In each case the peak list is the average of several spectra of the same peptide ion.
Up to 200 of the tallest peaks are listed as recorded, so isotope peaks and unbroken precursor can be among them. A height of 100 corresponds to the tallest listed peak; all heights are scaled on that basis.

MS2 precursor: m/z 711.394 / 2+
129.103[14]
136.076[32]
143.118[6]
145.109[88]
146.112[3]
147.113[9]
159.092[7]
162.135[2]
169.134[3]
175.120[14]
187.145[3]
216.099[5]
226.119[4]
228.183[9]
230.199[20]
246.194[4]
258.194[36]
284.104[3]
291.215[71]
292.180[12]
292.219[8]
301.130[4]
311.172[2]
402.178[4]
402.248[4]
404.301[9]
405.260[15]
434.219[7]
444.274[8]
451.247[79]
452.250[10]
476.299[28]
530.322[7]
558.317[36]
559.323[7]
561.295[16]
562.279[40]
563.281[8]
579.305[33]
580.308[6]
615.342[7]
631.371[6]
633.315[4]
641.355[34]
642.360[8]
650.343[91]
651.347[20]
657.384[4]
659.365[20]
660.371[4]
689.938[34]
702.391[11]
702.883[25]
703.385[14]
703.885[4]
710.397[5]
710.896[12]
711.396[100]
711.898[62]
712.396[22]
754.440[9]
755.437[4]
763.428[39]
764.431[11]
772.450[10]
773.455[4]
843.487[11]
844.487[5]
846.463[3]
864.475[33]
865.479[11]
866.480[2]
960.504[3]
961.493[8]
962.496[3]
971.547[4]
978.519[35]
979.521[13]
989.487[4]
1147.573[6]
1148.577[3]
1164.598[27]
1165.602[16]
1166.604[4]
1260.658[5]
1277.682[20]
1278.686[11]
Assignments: 291.22 is y1, 451.25 is y2, 579.31 is y3, 650.34 is y4, 763.43 is y5, 864.48 is y6, 978.52 is y7, 1164.60 is y8, 258.19 is b1, 444.27 is b2, 558.32 is b3, 659.37 is b4, 772.45 is b5, 843.49 is b6, 971.55 is b7, 434.22 is y2-17, 561.30 is y3-18, 562.28 is y3-17, 633.32 is y4-17, 846.46 is y6-18, 960.50 is y7-18, 961.49 is y7-17, 1147.57 is y8-17, 641.36 is b4-18, 754.44 is b5-18, 230.20 is a1, 530.32 is a3, 631.37 is a4, 702.39 is precursor-18^2, 702.88 is precursor-17^2, 711.40 is precursor^2, 216.10 is internal-NT, 301.13 is internal-WN, 402.18 is internal-WNT, 159.09 is Imm-W, 145.11 is tag ion, 146.11 is tag ion 13C, 292.22 is y1 13C, 452.25 is y2 13C, 559.32 is b3 13C, 563.28 is y3-17 13C, 580.31 is y3 13C, 642.36 is b4-18 13C, 651.35 is y4 13C, 660.37 is b4 13C, 703.39 is precursor-17^2 13C, 703.89 is precursor-17^2 13C2, 711.90 is precursor^2 13C, 712.40 is precursor^2 13C2, 755.44 is b5-18 13C, 764.43 is y5 13C, 773.46 is b5 13C, 844.49 is b6 13C, 865.48 is y6 13C, 866.48 is y6 13C2, 962.50 is y7-17 13C, 979.52 is y7 13C, 1148.58 is y8-17 13C, 1165.60 is y8 13C, 1166.60 is y8 13C2
Candidates, best first:
  [iTRAQ4plex]-LWNTLAQC[Carbamidomethyl]K[iTRAQ4plex]: 0.99
Modified residues: an iTRAQ 4-plex tag on the N-terminus, carbamidomethylation on C8 and an iTRAQ 4-plex tag on K9 | Chemical formula: C58[13C]6H104N16[15N]2O16S | Share of listed intensity explained: 81% | Residues whose order the peaks leave open: none

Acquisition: The material is from Plasmodium falciparum. MS2 fragmentation method: HCD.